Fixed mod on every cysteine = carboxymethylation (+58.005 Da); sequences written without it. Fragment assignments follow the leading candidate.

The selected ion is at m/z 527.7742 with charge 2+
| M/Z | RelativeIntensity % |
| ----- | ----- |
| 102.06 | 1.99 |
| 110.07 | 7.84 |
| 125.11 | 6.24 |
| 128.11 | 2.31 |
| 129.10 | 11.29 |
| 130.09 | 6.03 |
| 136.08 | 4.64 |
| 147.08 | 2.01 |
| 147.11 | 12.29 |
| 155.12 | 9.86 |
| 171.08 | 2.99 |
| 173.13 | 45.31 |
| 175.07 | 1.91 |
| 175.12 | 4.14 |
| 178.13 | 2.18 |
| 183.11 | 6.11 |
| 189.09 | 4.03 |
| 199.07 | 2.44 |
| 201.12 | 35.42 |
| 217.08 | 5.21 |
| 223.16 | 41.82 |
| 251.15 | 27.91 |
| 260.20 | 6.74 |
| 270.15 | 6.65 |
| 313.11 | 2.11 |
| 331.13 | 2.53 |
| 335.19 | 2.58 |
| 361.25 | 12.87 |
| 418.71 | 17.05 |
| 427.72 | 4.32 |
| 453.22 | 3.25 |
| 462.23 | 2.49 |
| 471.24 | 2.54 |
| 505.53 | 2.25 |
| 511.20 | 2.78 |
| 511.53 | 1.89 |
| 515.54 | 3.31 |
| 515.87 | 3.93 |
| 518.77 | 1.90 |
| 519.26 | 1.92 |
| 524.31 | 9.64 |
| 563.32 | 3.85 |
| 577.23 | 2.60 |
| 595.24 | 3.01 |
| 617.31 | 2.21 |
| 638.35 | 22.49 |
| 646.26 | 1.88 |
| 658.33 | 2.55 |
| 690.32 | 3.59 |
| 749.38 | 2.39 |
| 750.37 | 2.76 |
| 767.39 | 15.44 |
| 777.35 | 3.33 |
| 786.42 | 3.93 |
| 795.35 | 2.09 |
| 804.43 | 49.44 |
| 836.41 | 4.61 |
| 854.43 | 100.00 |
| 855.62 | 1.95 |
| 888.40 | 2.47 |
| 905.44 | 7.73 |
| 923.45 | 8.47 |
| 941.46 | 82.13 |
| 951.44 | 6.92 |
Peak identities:
147.11	y1+ +K
260.20	y2+ +L
361.25	y3+ +T
524.31	y4+ +Y
638.35	y5+ +N
767.39	y6+ +E
854.43	y7+ +S
427.72	y7++
941.46	y8+ +S
201.12	b2+ +LS
795.35	b7+
129.10	y1-H2O+
130.09	y1-NH3+
749.38	y6-H2O+
750.37	y6-NH3+
836.41	y7-H2O+
418.71	y7-H2O++
923.45	y8-H2O+
462.23	y8-H2O++
183.11	b2-H2O+
270.15	b3-H2O+
777.35	b7-H2O+
173.13	a2+
518.77	precursor-H2O++
519.26	precursor-NH3++
147.08	internal-SS-CO
175.07	internal-SS
189.09	internal-SE-CO
199.07	internal-SE-H2O
217.08	internal-SE
313.11	internal-SEN-H2O
331.13	internal-SEN
102.06	immonium E
136.08	immonium Y
Matches:
#1 LSSENYTLK [0.99]
Chemical formula: C46H75N11O17
Calculated monoisotopic mass: 1053.5342 Da
Error: -0.4 ppm
Bond coverage: 8 of 8
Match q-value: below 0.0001
Neutral mass: 1053.534 Da

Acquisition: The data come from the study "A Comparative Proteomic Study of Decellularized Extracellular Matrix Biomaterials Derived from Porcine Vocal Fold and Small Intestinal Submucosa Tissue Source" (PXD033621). Sample source (organism): Sus scrofa. Experimental condition: material: vocal fold; treatment: native (not decellularized). Cleavage enzyme: trypsin. Mass spectrometer used: Orbitrap Fusion.